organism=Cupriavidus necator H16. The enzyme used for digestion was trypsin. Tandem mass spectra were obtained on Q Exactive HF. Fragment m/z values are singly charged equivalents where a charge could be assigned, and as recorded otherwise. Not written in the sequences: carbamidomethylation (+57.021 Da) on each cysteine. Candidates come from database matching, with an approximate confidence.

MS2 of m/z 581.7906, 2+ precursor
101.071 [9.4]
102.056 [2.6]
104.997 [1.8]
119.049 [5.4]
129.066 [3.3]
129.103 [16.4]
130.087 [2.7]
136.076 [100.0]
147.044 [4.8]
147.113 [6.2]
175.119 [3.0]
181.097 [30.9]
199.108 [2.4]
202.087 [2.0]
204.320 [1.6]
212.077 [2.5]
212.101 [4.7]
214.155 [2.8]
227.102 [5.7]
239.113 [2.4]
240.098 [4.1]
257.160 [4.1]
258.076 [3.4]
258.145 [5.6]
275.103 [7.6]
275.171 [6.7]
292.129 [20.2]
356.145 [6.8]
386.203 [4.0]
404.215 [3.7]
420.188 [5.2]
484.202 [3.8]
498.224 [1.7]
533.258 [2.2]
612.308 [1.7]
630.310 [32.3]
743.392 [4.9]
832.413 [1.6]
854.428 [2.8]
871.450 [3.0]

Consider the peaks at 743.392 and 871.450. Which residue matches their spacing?
That is a gap of 128.058, so it matches glutamine (Q) (residue mass 128.059).

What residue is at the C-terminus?
K (lysine).

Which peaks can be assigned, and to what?
147.11 y1
275.17 y2
404.22 y3
533.26 y4
630.31 y5
743.39 y6
871.45 y7
292.13 b2
420.19 b3
129.10 y1-H2O
130.09 y1-NH3
257.16 y2-H2O
258.15 y2-NH3
386.20 y3-H2O
854.43 y7-NH3
275.10 b2-NH3
612.31 b5-H2O
199.11 int(PE-CO)
227.10 int(PE)
356.15 int(PEE)
484.20 int(PEEQ)
101.07 imm. Q
102.06 imm. E
136.08 imm. Y

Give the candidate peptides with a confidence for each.
YQQLPEEQK
Confidence: almost certain, 99%

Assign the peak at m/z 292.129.
Assignment for m/z 292.129: b2, i.e. the first 2 residues (YQ), charge 1+.